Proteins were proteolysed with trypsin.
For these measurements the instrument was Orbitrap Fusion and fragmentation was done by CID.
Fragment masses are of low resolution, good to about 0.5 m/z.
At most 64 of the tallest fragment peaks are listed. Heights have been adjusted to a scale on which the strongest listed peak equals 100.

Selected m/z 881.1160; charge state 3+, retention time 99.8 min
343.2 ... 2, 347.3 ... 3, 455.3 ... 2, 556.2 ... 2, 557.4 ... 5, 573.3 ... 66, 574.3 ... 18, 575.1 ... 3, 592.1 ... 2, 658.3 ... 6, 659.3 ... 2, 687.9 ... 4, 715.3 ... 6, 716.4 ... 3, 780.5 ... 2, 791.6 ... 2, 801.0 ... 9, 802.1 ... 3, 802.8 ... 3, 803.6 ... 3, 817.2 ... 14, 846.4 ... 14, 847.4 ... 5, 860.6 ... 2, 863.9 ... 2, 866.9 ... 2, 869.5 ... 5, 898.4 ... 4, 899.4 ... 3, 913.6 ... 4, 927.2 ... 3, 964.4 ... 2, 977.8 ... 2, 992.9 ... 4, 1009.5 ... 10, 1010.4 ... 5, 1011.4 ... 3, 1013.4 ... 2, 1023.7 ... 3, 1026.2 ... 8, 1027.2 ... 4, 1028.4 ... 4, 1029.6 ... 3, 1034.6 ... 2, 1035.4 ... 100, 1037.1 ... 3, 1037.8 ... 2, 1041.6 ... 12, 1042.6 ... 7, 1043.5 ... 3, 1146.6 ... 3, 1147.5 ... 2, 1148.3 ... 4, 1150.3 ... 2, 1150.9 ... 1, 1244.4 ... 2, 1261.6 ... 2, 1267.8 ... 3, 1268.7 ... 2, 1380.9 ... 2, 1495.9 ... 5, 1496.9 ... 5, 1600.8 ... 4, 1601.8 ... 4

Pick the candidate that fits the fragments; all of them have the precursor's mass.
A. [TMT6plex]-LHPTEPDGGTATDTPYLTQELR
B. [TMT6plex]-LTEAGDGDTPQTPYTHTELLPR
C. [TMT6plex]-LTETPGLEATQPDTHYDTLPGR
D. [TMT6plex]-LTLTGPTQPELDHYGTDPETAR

Option D.

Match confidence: 0.99
Fragment matches:
- 343.2: b(1)
- 347.3: y(3)
- 557.4: b(3)
- 573.3: y(5)
- 574.3: y(5) iso1
- 658.3: b(4)
- 659.3: b(4) iso1
- 687.9: y(12)++
- 715.3: b(5)
- 716.4: b(5) iso1
- 801.0: y(14)++
- 817.2: b(13)++
- 846.4: y(8)
- 847.4: y(8) iso1
- 898.4: b(14)++
- 913.6: b(7)
- 927.2: b(15)++
- 1009.5: y(9)
- 1010.4: y(9) iso1
- 1023.7: b(8)-H2O
- 1035.4: b(17)++
- 1041.6: b(8)
- 1042.6: b(8) iso1
- 1146.6: y(10)
- 1147.5: y(10) iso1
- 1150.3: y(21)++
- 1261.6: y(11)
- 1267.8: b(10)
- 1268.7: b(10) iso1
- 1380.9: b(11)
- 1495.9: b(12)
- 1496.9: b(12) iso1
- 1600.8: y(14)
- 1601.8: y(14) iso1